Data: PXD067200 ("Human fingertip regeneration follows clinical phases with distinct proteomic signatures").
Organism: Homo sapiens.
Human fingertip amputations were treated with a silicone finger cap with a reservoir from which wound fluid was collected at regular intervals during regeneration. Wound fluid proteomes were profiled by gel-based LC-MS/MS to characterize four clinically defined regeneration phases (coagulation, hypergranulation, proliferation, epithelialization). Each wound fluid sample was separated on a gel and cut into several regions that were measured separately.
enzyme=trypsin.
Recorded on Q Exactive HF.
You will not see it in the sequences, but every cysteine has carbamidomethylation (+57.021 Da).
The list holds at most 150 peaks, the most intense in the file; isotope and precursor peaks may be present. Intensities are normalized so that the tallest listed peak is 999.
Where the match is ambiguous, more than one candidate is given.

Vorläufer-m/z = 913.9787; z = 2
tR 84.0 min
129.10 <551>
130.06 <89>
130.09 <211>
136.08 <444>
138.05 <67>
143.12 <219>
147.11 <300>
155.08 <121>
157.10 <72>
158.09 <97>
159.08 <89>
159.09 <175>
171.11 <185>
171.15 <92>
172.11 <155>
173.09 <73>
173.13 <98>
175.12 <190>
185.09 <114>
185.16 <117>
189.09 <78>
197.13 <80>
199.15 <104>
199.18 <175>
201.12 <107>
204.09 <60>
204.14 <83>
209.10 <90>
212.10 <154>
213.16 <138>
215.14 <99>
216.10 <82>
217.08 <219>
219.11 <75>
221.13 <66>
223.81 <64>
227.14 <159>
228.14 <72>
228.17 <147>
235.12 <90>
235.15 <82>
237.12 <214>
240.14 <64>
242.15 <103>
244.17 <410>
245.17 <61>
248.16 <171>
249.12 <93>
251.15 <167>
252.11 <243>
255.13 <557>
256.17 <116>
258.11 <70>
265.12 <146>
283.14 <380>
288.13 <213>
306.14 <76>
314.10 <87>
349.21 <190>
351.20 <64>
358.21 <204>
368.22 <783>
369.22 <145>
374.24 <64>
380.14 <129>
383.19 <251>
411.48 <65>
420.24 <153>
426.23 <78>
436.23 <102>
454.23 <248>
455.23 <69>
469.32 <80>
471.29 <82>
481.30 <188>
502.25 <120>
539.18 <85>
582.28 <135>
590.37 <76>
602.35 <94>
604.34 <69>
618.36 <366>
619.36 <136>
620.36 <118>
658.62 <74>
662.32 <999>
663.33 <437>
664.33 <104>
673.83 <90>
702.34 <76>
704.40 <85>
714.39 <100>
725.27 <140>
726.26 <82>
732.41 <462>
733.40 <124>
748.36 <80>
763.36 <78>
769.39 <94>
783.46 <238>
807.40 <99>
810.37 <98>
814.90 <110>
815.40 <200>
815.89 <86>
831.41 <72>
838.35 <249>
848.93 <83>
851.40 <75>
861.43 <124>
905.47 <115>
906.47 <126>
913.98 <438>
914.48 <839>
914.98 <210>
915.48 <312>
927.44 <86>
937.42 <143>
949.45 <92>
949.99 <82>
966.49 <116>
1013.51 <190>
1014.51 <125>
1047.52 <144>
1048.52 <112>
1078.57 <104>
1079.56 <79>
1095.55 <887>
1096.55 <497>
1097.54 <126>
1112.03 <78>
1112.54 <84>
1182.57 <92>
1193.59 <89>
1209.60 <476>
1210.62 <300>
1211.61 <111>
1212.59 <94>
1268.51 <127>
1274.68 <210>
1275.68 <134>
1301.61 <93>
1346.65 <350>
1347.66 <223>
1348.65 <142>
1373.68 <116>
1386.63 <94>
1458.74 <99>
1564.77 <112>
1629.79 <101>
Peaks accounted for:
y(1) +K: 147.11
y(2) +T: 248.16
y(3) +T: 349.21
y(4) +A: 420.24
y(10): 1095.55
y(11) +N: 1209.60
y(12) +H: 1346.65
y(12)^2: 673.83
b(2) +(+26.02)-VE: 255.13
b(3) +L: 368.22
b(4) +L: 481.30
b(5) +H: 618.36
b(6) +N: 732.41
y(1)-H2O: 129.10
y(1)-NH3: 130.09
y(6)-H2O: 602.35
y(7)-NH3: 763.36
b(2)-H2O: 237.12
b(6)-H2O: 714.39
a(2): 227.14
a(5): 590.37
precursor-NH3^2: 905.47
precursor^2: 913.98
int. NPA: 283.14
b(3) M+1: 369.22
b(6) M+1: 733.40
precursor^2 M+1: 914.48
precursor^2 M+2: 914.98
precursor^2 M+3: 915.48
y(10) M+1: 1096.55
y(12) M+1: 1347.66
Rank 1: (+26.02)-VELLHNPAFCSLATTK, probable
Calculated mass: 1825.9397 Da
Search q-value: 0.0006
From protein: Complement C3 (C3, P01024)
Protein positions: 864-879
Observed mass: 1825.943 Da
Order not shown by the fragments: V1-E2, P7-L12